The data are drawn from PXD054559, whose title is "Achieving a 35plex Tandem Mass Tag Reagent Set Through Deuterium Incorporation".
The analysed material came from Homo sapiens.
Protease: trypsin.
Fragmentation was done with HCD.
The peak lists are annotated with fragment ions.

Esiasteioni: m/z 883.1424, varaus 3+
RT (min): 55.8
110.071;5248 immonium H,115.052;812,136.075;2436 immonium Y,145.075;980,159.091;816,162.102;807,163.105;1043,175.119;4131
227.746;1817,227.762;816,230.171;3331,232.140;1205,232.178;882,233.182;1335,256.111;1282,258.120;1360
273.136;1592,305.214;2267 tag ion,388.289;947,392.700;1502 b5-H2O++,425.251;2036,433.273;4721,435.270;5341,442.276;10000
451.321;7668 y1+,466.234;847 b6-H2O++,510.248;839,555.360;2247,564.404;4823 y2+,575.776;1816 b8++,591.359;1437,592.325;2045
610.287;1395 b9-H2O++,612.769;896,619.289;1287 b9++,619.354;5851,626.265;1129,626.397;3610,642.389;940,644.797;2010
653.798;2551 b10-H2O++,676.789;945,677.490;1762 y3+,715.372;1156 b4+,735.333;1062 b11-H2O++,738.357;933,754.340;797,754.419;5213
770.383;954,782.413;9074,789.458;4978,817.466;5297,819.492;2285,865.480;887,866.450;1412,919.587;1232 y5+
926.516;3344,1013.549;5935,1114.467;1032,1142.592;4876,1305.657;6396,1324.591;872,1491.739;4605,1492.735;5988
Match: [TMTpro]-DHSASFSNSSYLQNQLLK[TMTpro] (90%)
Calculated monoisotopic mass: 2646.3899 Da
Precursor mass error: +5.8 ppm
Intensity explained: 22%
Cleavages seen: 7 of 17
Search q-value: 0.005
Protein: Myotubularin-related protein 13 (SBF2, Q86WG5)
Protein positions: 1294-1311
Protein's organism: Homo sapiens
Residues whose order the peaks leave open: D1-A4, S5-N8, S10-Q13, N14-Q15